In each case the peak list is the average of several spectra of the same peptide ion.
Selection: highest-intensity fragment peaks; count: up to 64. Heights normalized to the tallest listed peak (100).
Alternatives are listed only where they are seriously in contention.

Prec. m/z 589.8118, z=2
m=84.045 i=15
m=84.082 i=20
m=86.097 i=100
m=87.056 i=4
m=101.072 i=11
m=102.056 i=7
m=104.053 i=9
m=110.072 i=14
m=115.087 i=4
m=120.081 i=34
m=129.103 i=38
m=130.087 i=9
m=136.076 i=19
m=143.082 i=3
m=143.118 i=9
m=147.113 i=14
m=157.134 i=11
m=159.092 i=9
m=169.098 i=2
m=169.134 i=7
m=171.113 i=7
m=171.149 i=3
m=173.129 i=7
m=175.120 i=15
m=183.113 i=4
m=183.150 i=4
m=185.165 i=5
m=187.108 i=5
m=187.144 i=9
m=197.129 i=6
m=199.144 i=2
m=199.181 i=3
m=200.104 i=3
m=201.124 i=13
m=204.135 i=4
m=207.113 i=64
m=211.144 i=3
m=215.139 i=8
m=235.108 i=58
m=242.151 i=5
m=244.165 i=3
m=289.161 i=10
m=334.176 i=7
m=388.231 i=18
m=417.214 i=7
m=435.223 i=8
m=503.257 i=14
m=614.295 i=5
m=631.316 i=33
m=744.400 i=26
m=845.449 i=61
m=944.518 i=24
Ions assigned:
ion	m/z
y1	175.120
y3	289.161
y4	388.231
y5	503.257
y6	631.316
y7	744.400
y8	845.449
y9	944.518
b2	235.108
b3	334.176
b4	435.223
y6-NH3	614.295
b4-H2O	417.214
a2	207.113
int. VT-CO	173.129
int. VT-H2O	183.113
int. TL-CO	187.144
int. TL-H2O	197.129
int. VT	201.124
int. TL	215.139
int. LQ	242.151
imm Q-NH3	84.045
imm L/I	86.097
imm Q	101.072
imm F	120.081
Hits:
* SFVTLQDVGGR, 0.99
PTMs: none; Formula: C51H83N15O17; Explained intensity: 72%; Residues whose order the peaks leave open: S1-F2

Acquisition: The analysed material came from Escherichia coli. Fragmentation method: HCD.